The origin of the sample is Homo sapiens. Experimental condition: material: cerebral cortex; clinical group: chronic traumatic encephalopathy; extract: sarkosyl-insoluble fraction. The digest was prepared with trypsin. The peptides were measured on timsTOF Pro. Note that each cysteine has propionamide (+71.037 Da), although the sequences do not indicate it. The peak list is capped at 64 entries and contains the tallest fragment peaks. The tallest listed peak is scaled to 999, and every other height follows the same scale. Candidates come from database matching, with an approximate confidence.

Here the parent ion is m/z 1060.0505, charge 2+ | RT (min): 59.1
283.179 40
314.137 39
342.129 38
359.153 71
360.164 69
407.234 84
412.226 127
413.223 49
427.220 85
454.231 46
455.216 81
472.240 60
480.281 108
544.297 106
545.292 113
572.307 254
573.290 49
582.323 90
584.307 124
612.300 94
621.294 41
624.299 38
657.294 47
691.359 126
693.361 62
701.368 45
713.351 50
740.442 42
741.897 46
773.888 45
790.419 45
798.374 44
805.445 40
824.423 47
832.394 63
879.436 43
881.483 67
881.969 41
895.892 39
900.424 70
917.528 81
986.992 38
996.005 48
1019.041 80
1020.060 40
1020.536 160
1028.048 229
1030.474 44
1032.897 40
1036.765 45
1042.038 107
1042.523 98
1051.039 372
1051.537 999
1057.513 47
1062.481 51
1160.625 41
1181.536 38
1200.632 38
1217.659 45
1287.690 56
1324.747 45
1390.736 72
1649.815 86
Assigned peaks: y(3) = 407.234, y(4) = 544.297, y(5) = 691.359, y(7) = 917.528, y(10) = 1287.690, y(14)++ = 824.423, y(17)++ = 996.005, b(3) = 359.153, b(4) = 472.240, b(5) = 573.290, b(8) = 832.394, b(17)++ = 986.992, y(6)-CH4SO = 740.442, b(3)-NH3 = 342.129, b(4)-H2O = 454.231, b(4)-NH3 = 455.216, b(7)-H2O = 713.351, a(5) = 545.292, precursor-CH4SO++ = 1028.048, precursor-H2O++ = 1051.039, precursor-NH3++ = 1051.537
Proposed sequence: QTEITSATQNQLLFHM[Oxidation]LK
Confidence in the match: 99%
Chemical formula: C92H151N25O30S
Monoisotopic mass: 2118.0779 Da
Bonds covered: 10 of 17
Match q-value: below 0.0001
Residues the ladder does not order: T2-E3, S6-T8, Q9-Q11, M16-L17